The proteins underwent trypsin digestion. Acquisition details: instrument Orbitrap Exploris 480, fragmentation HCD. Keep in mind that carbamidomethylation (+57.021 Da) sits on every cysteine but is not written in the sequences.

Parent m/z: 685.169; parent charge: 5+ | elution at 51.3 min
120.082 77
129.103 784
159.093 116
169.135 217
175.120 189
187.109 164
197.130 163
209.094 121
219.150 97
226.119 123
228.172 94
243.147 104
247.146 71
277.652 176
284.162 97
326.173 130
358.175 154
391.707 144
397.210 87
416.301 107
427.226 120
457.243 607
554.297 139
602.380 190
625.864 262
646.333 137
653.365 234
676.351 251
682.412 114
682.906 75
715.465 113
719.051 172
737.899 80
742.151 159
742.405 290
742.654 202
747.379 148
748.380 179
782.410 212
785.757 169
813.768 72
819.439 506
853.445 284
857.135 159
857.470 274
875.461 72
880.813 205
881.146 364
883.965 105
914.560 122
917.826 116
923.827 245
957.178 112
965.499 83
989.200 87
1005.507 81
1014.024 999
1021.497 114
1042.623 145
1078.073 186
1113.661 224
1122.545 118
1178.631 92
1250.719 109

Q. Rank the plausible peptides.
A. NKDVPVEALTTVKPYCNEIHAQAQLWLKR
Reliability: confident

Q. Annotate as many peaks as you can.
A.
m/z 159.093: imm. W
m/z 169.135: int. VP-28
m/z 175.120: y(1)
m/z 197.130: int. VP
m/z 226.119: b(2)-17
m/z 228.172: int. VK
m/z 243.147: b(2)
m/z 277.652: b(5)^2+
m/z 326.173: int. PVE
m/z 358.175: b(3)
m/z 391.707: b(7)^2+
m/z 397.210: int. PVEA
m/z 416.301: y(3)
m/z 427.226: b(8)^2+
m/z 457.243: b(4)
m/z 554.297: b(5)
m/z 602.380: y(4)
m/z 625.864: y(10)^2+
m/z 653.365: b(6)
m/z 676.351: y(16)^3+
m/z 682.412: y(11)^2+
m/z 715.465: y(5)
m/z 719.051: y(17)^3+
m/z 782.410: b(7)
m/z 785.757: y(19)^3+
m/z 819.439: y(20)^3+
m/z 853.445: b(8)
m/z 857.135: y(21)^3+
m/z 857.470: y(21)^3+ 13C
m/z 880.813: y(22)^3+
m/z 881.146: y(22)^3+ 13C
m/z 883.965: y(14)^2+
m/z 914.560: y(7)
m/z 923.827: y(23)^3+
m/z 965.499: b(17)^2+
m/z 989.200: y(25)^3+
m/z 1005.507: y(16)-17^2+
m/z 1014.024: y(16)^2+
m/z 1021.497: b(18)-17^2+
m/z 1042.623: y(8)
m/z 1078.073: y(17)^2+
m/z 1113.661: y(9)
m/z 1250.719: y(10)

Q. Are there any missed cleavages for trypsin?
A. The peptide has 2, after K2 and K28.

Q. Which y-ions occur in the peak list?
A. y1, y3, y4, y5, y7, y8, y9, y10, y11, y14, y16, y17, y19, y20, y21, y22, y23 and y25.